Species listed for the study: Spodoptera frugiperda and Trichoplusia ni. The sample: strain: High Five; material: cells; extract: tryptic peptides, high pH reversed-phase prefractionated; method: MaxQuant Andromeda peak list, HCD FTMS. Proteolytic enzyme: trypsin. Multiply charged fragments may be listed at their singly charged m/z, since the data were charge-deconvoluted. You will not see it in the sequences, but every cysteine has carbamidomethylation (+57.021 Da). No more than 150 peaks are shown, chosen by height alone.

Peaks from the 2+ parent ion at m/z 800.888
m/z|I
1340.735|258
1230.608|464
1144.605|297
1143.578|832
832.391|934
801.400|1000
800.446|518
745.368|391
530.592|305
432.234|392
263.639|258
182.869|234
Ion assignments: 432.234 is y3; 745.368 is y6; 832.391 is y7; 1143.578 is y10; 1230.608 is y11
Possible sequences: {"NAANSPTLSPTN[Deamidated]AWR": 0.90}
Mods: deamidation on N12
Calculated monoisotopic mass: 1599.7641 Da
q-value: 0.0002
Protein: Glucocorticoid-induced transcript 1 protein-like (LOC113498542, A0A7E5W1I8)
Location: 38-52
Protein's organism: Trichoplusia ni
Order taken from the database: N1-N4, P6-L8, P10-N12, A13-R15